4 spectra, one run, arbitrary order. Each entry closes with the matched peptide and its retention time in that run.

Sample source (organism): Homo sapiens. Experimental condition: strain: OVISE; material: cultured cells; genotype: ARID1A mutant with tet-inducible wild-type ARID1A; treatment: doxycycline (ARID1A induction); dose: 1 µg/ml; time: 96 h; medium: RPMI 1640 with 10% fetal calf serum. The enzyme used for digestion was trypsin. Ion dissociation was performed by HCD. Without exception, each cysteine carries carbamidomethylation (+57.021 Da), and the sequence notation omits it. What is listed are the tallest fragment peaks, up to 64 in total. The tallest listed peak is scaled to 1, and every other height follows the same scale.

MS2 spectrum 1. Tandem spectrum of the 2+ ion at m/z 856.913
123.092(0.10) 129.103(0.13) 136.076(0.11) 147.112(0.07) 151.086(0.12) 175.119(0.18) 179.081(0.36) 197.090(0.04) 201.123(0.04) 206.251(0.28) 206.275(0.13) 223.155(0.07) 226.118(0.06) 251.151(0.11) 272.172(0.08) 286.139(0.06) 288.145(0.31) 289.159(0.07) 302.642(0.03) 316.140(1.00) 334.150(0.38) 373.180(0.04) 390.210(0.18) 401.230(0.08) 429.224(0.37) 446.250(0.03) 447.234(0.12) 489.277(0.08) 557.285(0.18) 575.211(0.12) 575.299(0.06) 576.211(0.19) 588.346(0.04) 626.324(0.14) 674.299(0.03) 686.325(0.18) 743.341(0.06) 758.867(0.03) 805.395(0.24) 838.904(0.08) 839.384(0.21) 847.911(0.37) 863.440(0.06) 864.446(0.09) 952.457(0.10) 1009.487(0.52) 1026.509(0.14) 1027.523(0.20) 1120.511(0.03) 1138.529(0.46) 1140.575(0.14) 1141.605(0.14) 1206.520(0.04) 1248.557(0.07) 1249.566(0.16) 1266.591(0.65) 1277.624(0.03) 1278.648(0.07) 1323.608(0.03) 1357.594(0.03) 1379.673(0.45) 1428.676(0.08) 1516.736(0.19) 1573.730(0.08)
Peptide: (+42.01)-PGHLQEGFGCVVTNR (99%)
Fragment assignments: {"175.12": "y1", "289.16": "y2", "390.21": "y3", "489.28": "y4", "588.35": "y5", "805.40": "y7", "952.46": "y8", "1009.49": "y9", "1138.53": "y10", "1266.59": "y11", "1379.67": "y12", "1516.74": "y13", "758.87": "y13++", "1573.73": "y14", "197.09": "b2", "334.15": "b3", "447.23": "b4", "575.30": "b5", "1323.61": "b12", "373.18": "y3-NH3", "1120.51": "y10-H2O", "1248.56": "y11-H2O", "1249.57": "y11-NH3", "179.08": "b2-H2O", "316.14": "b3-H2O", "429.22": "b4-H2O", "557.29": "b5-H2O", "686.33": "b6-H2O", "743.34": "b7-H2O", "1206.52": "b11-H2O", "847.91": "parent-H2O++", "201.12": "int. VT", "223.16": "int. HL-CO", "251.15": "int. HL"}
RT: 90.5 min

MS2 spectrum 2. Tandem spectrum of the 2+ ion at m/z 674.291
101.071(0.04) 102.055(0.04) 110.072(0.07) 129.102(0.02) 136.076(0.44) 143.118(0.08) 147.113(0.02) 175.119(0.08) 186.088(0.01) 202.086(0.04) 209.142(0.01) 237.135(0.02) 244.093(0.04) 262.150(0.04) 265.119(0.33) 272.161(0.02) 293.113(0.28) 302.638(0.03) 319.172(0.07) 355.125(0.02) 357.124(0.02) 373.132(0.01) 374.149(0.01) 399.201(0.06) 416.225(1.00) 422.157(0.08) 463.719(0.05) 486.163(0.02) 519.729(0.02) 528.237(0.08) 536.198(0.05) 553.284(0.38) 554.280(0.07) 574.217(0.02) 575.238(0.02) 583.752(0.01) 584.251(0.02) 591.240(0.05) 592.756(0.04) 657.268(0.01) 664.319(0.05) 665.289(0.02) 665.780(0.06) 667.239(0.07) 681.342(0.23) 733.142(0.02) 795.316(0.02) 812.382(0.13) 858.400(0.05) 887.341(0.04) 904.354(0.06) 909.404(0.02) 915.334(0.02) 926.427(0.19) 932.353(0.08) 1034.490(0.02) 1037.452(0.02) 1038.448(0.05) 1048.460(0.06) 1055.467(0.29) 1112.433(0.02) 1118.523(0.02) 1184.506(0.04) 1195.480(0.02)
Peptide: YEENMQHPGSR (99%)
Fragment assignments: {"175.12": "y1", "262.15": "y2", "319.17": "y3", "416.23": "y4", "553.28": "y5", "681.34": "y6", "812.38": "y7", "926.43": "y8", "463.72": "y8++", "1055.47": "y9", "528.24": "y9++", "1184.51": "y10", "592.76": "y10++", "293.11": "b2", "422.16": "b3", "536.20": "b4", "667.24": "b5", "932.35": "b7", "399.20": "y4-NH3", "664.32": "y6-NH3", "909.40": "y8-NH3", "1037.45": "y9-H2O", "1038.45": "y9-NH3", "519.73": "y9-NH3++", "583.75": "y10-H2O++", "584.25": "y10-NH3++", "915.33": "b7-NH3", "265.12": "a2", "665.29": "parent-H2O++", "665.78": "parent-NH3++", "244.09": "int. EN", "355.13": "int. EEN-H2O", "373.13": "int. EEN", "374.15": "int. NMQ", "101.07": "immonium Q", "102.06": "immonium E", "110.07": "immonium H", "136.08": "immonium Y"}
RT: 34.1 min

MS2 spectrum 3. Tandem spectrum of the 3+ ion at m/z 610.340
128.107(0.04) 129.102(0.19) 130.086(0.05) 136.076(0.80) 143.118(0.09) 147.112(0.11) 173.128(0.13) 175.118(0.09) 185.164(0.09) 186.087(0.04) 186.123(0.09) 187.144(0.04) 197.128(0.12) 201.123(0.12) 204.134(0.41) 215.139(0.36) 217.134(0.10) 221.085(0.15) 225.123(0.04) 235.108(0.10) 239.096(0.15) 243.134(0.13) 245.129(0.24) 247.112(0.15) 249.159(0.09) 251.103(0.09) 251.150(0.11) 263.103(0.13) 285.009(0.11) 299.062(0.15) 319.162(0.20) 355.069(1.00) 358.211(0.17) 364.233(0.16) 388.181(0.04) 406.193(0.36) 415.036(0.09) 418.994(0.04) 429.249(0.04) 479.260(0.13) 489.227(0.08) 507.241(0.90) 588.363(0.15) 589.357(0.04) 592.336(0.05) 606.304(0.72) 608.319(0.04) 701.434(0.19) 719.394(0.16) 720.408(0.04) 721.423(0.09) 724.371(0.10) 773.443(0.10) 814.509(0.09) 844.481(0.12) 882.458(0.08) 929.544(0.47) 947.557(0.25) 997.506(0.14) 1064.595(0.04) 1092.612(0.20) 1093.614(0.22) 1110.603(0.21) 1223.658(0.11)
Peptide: ELLLHLIDYLVTSDGK (99%)
Fragment assignments: {"147.11": "y1", "204.13": "y2", "319.16": "y3", "406.19": "y4", "507.24": "y5", "606.30": "y6", "719.39": "y7", "882.46": "y8", "1223.66": "y11", "243.13": "b2", "947.56": "b8", "129.10": "y1-H2O", "130.09": "y1-NH3", "186.12": "y2-H2O", "388.18": "y4-H2O", "489.23": "y5-H2O", "225.12": "b2-H2O", "701.43": "b6-H2O", "929.54": "b8-H2O", "1092.61": "b9-H2O", "215.14": "a2", "173.13": "int. VT-CO", "201.12": "int. VT", "251.15": "int. LH", "364.23": "int. LLH", "479.26": "int. HLID", "136.08": "immonium Y", "1093.61": "b9-H2O isotope"}
RT: 235.5 min

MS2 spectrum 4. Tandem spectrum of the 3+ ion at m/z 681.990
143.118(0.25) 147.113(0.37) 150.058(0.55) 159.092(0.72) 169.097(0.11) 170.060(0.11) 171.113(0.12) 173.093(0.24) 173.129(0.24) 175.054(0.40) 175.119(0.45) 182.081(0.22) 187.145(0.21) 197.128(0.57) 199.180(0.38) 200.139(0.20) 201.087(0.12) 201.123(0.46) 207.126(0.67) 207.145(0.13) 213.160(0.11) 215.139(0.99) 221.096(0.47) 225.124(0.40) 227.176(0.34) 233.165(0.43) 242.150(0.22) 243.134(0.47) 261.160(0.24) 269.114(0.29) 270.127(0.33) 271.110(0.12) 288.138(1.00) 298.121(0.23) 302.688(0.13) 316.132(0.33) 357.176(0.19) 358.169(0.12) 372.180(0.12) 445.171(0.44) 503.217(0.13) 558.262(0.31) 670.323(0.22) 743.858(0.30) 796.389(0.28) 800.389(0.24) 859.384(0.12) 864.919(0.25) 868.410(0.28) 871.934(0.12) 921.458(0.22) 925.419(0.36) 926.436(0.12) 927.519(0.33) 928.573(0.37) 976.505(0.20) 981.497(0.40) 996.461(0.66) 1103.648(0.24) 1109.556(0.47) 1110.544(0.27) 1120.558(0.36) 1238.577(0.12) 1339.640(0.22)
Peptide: (+42.01)-CLELFTELAEDKENYK (99%)
Fragment assignments: {"147.11": "y1", "796.39": "y6", "925.42": "y7", "996.46": "y8", "1109.56": "y9", "1238.58": "y10", "1339.64": "y11", "670.32": "y11++", "743.86": "y12++", "800.39": "y13++", "864.92": "y14++", "921.46": "y15++", "316.13": "b2", "445.17": "b3", "558.26": "b4", "298.12": "b2-H2O", "859.38": "b14-NH3++", "175.05": "a1", "288.14": "a2"}
RT: 194.4 min